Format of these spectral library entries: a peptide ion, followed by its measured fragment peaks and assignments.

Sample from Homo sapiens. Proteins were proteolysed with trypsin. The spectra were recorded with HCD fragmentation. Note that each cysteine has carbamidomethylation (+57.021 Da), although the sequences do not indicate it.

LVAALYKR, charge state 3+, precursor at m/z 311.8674
721.4342 43.1% <y6>
652.4109 4.7%
650.3972 78.6% <y5>
633.3699 3.1% <y5-NH3>
579.3605 75.6% <y4>
508.2871 9.7%
486.2677 5.2%
476.2830 24.7% <int ALYK>
466.2769 89.3% <y3>
449.2506 5.2% <y3-NH3>
410.7542 14.4% <y7++>
409.2171 4.9%
375.2339 24.8%
361.2204 65.6% <y6++>
347.2028 3.1%
345.2245 2.4%
325.7022 60.1% <y5++>
303.2135 20.8% <y2>
292.1654 4.3% <int YK>
290.1838 43.3% <y4++>
288.2027 9.3%
286.1869 4.0% <y2-NH3>
283.1443 3.0%
279.1459 2.3%
271.2632 4.1%
262.1511 6.2%
256.1653 8.4% <int AAL>
249.1598 5.7%
249.1223 3.1%
245.1240 3.5%
242.1488 15.2% <int VAA>
233.6412 5.0% <y3++>
221.1281 9.3%
219.1491 2.7%
213.1593 7.5% <b2>
211.1435 3.6%
201.1225 3.1%
197.1281 3.2%
186.0908 2.7%
185.1645 71.0% <a2>
185.1286 6.6% <int AL>
178.0528 100.0%
176.1067 11.0%
175.1187 58.5% <y1>
171.1125 43.6% <int VA>
160.0426 6.7%
158.0922 6.3% <y1-NH3>
157.1332 18.2% <int AL-CO>
151.0243 8.7%
149.0231 2.7%
148.0753 2.6%
147.1125 6.5%
143.1177 44.4% <int VA-CO>
143.0813 25.4% <int AA>
142.0318 3.8%
136.0755 28.0% <imm Y>
134.0269 3.8%
130.0859 3.2%
129.1021 21.6%
120.0808 81.1%
116.0707 3.2%
115.0867 40.5% <int AA-CO>
112.0870 3.5% <imm R-NH3>
110.0716 9.3%
Posterior probability: 0.99

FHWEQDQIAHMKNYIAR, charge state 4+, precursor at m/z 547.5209
1032.5431 7.2% <y8>
972.4001 12.4%
971.4111 17.1% <b7>
895.4841 33.4% <y7>
876.4868 7.7%
858.9351 9.8% <y14++>
850.4229 7.9% <y14-NH3++>
843.3422 23.0% <b6>
794.9108 11.6% <y13++ isotope>
794.4053 10.6% <y13++>
786.3969 12.3% <y13-NH3++ isotope>
785.8930 11.7% <y13-NH3++>
764.4435 28.1% <y6>
730.8828 22.0% <y12++ isotope>
730.3837 21.8% <y12++>
728.3177 15.7% <b5>
672.8686 14.9% <y11++>
664.3536 36.7% <y11-NH3++>
663.8605 8.4%
636.3483 32.2% <y5>
635.3175 7.7%
633.6470 8.8%
629.3127 15.2%
623.9664 8.0%
623.6406 9.3%
618.2974 9.6%
617.2932 9.1%
608.8377 46.5% <y10++>
602.3111 11.3%
600.2523 25.1% <b4>
552.2944 69.8% <y9++>
543.7764 15.0% <y9-NH3++>
543.5186 8.0%
539.0114 7.2%
522.3078 31.3% <y4>
516.7766 49.9% <y8++>
511.0026 7.5%
471.2151 27.5% <b3>
465.1934 14.0%
450.6629 9.5%
448.2444 8.3% <y7++>
443.2407 16.0%
422.1765 15.1% <b6++>
399.6372 12.4%
359.2415 29.2% <y3>
340.1452 8.2% <int AHM>
316.1295 7.3% <int WE>
285.1354 100.0% <b2>
268.1086 27.1%
257.1403 15.2% <a2>
246.1569 27.6% <y2>
244.0933 13.1% <int QD>
212.1187 10.1%
209.1039 21.7% <int AH>
183.0558 9.3%
175.1193 15.7% <y1>
170.0603 11.3%
166.0617 15.3%
159.0922 17.7% <imm W>
136.0763 18.1% <imm Y>
130.0657 10.5%
129.1027 9.2%
120.0815 19.2% <imm F>
110.0720 26.0% <imm H>
Posterior probability: 0.99

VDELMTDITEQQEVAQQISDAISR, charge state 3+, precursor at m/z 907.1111
1532.6827 4.5% <b13>
1444.7358 5.9% <y13>
1316.6798 14.6% <y12>
1187.6385 28.1% <y11>
1129.5093 4.9% <b10-H2O>
1088.5701 78.9% <y10>
1071.5491 8.1% <y10-NH3>
1019.5208 6.1%
1017.5331 46.7% <y9>
1000.4995 17.0% <y9-NH3>
999.5263 4.5% <y9-H2O>
945.4181 7.8%
917.4295 20.3% <b8>
899.4212 8.5% <b8-H2O>
889.4734 57.6% <y8>
872.4477 9.9% <y8-NH3>
871.4615 5.4% <y8-H2O>
844.3669 6.3%
818.3611 4.8%
816.3735 6.1%
804.3438 16.4% <b7>
786.3621 11.8%
777.8940 5.5% <y14-H2O++>
761.4149 68.6% <y7>
715.3266 11.0%
689.3198 8.5% <b6>
685.3239 4.9%
671.3063 10.5% <b6-H2O>
648.3314 100.0% <y6>
616.2570 12.6%
588.2697 18.2% <b5>
572.2391 6.2%
562.3104 4.7%
561.2991 23.7% <y5>
560.2739 5.4% <a5>
556.2787 4.5%
512.2720 5.4%
500.2666 10.1% <y9-H2O++>
489.2014 9.9% <int DELM>
487.2147 5.4% <int TEQQ>
468.2071 4.8%
461.2071 5.9% <int LMTD>
457.2297 24.9% <b4>
446.2724 32.6% <y4>
436.2355 4.6% <y8-H2O++>
429.2347 7.1% <a4>
386.1666 8.1% <int EQQ>
375.2349 15.6% <y3>
369.1400 6.8%
368.1563 5.3% <int EQQ-H2O>
359.1571 6.6% <int TEQ>
358.1611 19.6% <int DEL>
357.1767 4.8% <int QEV>
344.1453 31.1% <b3>
328.1613 8.3% <int AQQ>
262.1511 37.0% <y2>
258.1079 10.3% <int EQ>
257.1246 10.4% <int QQ>
245.0773 7.8% <int DE>
243.1343 4.6% <int EL>
240.0980 12.1% <int EQ-H2O>
215.1029 18.3% <b2>
200.1033 8.9% <int AQ>
175.1191 8.4% <y1>
Posterior probability: 0.99